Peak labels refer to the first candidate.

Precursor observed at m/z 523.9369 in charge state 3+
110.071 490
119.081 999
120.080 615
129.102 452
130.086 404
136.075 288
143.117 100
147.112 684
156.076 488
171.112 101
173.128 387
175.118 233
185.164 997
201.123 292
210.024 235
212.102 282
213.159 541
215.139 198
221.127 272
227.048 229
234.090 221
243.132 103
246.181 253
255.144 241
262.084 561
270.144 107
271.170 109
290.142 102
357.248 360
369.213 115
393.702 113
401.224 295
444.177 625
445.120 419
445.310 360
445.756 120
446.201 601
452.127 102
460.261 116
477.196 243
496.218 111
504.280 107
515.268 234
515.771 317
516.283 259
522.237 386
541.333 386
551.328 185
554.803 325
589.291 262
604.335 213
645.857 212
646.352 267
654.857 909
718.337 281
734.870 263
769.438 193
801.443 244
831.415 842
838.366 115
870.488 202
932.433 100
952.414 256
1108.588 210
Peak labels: y1 (147.112); y3 (357.248); y5 (541.333); y5²⁺ (271.170); y7 (769.438); y8 (870.488); y9²⁺ (504.280); y10 (1108.588); y10²⁺ (554.803); y11²⁺ (604.335); y12²⁺ (654.857); y13²⁺ (734.870); b2 (262.084); y1-H2O (129.102); y1-NH3 (130.086); y12-H2O²⁺ (645.857); y12-NH3²⁺ (646.352); a2 (234.090); Imm-H (110.071)
Best hit: TC[Carbamidomethyl]TVTHTDLPSPLK
ID confidence: 0.99
Mods: carbamidomethylation on C2 | Formula: C67H112N18O23S | Calculated mass: 1568.7868 Da | Mass error: +1.3 ppm | Intensity explained: 32% | Observed mass: 1568.789 Da | Termini: one end was not made by the enzyme

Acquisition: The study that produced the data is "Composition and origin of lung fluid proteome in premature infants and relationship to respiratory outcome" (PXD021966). Source species: Homo sapiens. Recorded for this sample: material: tracheal aspirate; clinical group: intubated premature infant with lung injury. The digestion used trypsin. Peptides were fragmented with HCD and the spectra were recorded on Q Exactive.